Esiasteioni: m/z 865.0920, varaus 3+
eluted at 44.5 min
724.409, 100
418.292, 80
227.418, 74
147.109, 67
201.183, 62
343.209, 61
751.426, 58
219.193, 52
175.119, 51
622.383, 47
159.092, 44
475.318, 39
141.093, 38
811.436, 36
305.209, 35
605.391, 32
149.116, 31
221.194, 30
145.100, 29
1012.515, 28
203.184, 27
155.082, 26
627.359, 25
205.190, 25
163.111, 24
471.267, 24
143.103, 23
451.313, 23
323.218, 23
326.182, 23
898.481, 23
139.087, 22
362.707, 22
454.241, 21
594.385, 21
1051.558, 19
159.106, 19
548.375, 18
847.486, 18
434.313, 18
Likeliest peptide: (itraq8)-IGFEWNEDGAGTNSSPGVQPAR
Estimated confidence: 99%
Alternative assignments: none close
Mods: an iTRAQ 8-plex tag on the N-terminus
Calculated mass: 2592.2511 Da
Precursor error: +1.2 ppm
Explained intensity: 52%
Backbone bonds with an ion: 13 of 21
Precursor neutral mass: 2592.254 Da
Fragment matches:
- 155.082: internal PG
- 159.092: imm W
- 175.119: y1
- 326.182: y3-NH3
- 343.209: y3
- 362.707: y7(2+)
- 418.292: b1
- 454.241: y4-NH3
- 471.267: y4
- 475.318: b2
- 594.385: a3
- 622.383: b3
- 627.359: y6
- 724.409: y7
- 751.426: b4
- 811.436: y8
- 898.481: y9
- 1012.515: y10
- 1051.558: b6

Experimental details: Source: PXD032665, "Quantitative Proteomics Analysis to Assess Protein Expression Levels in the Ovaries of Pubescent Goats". Species of origin: Capra hircus. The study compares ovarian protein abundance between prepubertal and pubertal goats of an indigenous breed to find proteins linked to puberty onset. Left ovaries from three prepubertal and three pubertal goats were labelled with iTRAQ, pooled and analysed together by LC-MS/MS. Conditions of this sample: strain: Anhui white goat; material: ovary; itraq mix: prepubertal and pubertal ovaries. Proteolysis was carried out with trypsin. MS used: Q Exactive HF.